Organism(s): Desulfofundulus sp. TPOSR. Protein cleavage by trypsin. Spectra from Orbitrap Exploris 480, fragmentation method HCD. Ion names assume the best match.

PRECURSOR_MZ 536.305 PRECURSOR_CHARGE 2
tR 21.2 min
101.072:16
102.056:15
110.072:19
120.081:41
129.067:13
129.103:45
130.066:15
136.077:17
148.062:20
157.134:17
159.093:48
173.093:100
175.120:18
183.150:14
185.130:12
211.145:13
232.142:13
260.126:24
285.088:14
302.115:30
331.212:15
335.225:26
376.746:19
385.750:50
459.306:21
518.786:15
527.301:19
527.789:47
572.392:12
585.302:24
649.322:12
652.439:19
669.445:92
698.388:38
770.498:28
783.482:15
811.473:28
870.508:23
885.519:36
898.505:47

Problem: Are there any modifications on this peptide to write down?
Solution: No modification to report.

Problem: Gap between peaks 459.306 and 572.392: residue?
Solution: The difference is 113.086, which corresponds to leucine or isoleucine (L/I), residue mass 113.084.

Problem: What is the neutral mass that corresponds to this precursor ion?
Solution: 1070.595 Da [(m/z − 1.00728) × 2].

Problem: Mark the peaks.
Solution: 175.120 -> y1+, 232.142 -> y2+, 331.212 -> y3+, 459.306 -> y4+, 572.392 -> y5+, 669.445 -> y6+, 335.225 -> y6++, 770.498 -> y7+, 385.750 -> y7++, 885.519 -> y8+, 302.115 -> b2+, 376.746 -> y7-H2O++, 527.301 -> prec-H2O++, 527.789 -> prec-NH3++, 183.150 -> internal PI-CO, 211.145 -> internal PI, 159.093 -> immonium W

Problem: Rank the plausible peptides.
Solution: WDTPIKVGR, 0.99